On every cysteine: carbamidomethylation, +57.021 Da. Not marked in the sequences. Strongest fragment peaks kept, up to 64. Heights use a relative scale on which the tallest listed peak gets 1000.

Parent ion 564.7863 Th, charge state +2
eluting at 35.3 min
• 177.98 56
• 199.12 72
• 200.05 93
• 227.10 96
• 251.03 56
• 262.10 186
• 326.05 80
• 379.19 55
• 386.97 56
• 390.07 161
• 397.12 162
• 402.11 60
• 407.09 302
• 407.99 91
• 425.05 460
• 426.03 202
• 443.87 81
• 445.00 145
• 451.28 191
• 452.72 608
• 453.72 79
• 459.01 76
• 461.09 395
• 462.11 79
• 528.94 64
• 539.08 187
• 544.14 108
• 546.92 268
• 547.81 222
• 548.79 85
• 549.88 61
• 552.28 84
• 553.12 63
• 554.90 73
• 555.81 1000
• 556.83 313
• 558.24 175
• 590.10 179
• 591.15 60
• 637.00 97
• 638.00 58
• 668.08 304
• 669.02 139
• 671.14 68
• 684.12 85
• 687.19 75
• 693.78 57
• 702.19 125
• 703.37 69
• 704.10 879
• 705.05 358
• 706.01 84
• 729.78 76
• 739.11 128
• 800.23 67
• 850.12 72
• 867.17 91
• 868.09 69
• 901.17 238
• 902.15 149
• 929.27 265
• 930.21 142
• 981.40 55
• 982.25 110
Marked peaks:
262.10  y2 +SR
390.07  y3 +Q
461.09  y4 +A
590.10  y5 +E
704.10  y6 +N
402.11  y7(2+) +V
452.72  y8(2+) +T
326.05  b3 +[Gln->pyro-Glu]-QIT
425.05  b4 +V
539.08  b5 +N
668.08  b6 +E
739.11  b7 +A
867.17  b8 +Q
687.19  y6-NH3
407.09  b4-H2O
397.12  a4
555.81  p-H2O(2+)
462.11  y4 iso1
591.15  y5 iso1
669.02  b6 iso1
705.05  y6 iso1
Sequences that fit:
1) [Gln->pyro-Glu]-QITVNEAQSR, secure
Chemical formula: C46H77N15O18
Monoisotopic mass: 1127.5571 Da
Precursor mass error: +0.8 ppm
Share of listed intensity explained: 55%
Backbone bonds with an ion: 7 of 9
Measured neutral mass: 1127.558 Da

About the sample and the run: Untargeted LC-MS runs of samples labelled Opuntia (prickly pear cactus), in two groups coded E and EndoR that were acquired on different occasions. Cleaved with trypsin. How were the ions fragmented? By CID. Fragment tolerance: 0.5 m/z.